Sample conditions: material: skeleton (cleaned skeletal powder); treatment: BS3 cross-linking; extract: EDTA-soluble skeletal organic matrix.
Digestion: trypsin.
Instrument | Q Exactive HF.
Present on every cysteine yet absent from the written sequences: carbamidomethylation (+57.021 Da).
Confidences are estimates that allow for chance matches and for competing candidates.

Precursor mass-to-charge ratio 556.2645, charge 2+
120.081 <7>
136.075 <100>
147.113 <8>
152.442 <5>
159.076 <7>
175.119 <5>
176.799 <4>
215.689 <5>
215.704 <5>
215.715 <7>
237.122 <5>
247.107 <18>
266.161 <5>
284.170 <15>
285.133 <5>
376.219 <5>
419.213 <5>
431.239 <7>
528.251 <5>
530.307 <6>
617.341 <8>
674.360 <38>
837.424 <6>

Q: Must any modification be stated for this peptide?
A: Yes, namely cyclisation to pyroglutamate on the N-terminus.

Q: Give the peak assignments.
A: y1 = 147.113, y2 = 284.170, y3 = 431.239, y4 = 530.307, y5 = 617.341, y6 = 674.360, y7 = 837.424, y7 2+ = 419.213, y2-H2O = 266.161, a2 = 247.107, internal FH = 285.133, imm(F) = 120.081, imm(Y) = 136.075

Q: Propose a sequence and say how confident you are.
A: (pyro)-QYYGSVFHK
Confidence: 0.99
Other candidates: none found

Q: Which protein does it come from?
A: Protocadherin fat-like protein (M1SUQ8), residues 892 to 900 (other genes whose proteins hold it: 1).